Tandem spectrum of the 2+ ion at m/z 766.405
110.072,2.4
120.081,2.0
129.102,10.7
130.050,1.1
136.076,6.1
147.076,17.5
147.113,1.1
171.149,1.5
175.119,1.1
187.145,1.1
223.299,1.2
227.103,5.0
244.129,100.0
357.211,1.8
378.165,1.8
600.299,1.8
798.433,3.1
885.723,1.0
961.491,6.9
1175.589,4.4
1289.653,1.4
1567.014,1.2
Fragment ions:
ion	m/z
y1 +Q	147.076
y2 +P	244.129
y3 +L	357.211
b8	798.433
b9 +Y	961.491
b11 +VD	1175.589
y1-NH3	130.050
y2-NH3	227.103
a2	171.149
int. YVD	378.165
imm. Y	136.076
Candidate: VVEKDGAVYVDLPQ (strong, 90%)
Mods: none
Chemical formula: C69H110N16O23
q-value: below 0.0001
Protein match: Rieske 2Fe-2S iron-sulfur domain protein (NVIE_020190, A0A060HRX5)
Position in protein: 105-118
Taxon: Nitrososphaera viennensis

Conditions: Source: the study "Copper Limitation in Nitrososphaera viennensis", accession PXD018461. Source organism: Nitrososphaera viennensis EN76. Sample conditions: strain: EN76; material: cells; treatment: copper limitation (TETA chelator); time: 13 days; extract: TRIzol protein extract. Protein cleavage by trypsin. MS used: Q Exactive Plus. The peak lists were processed by MaxQuant, which moves fragments of known charge to their 1+ m/z.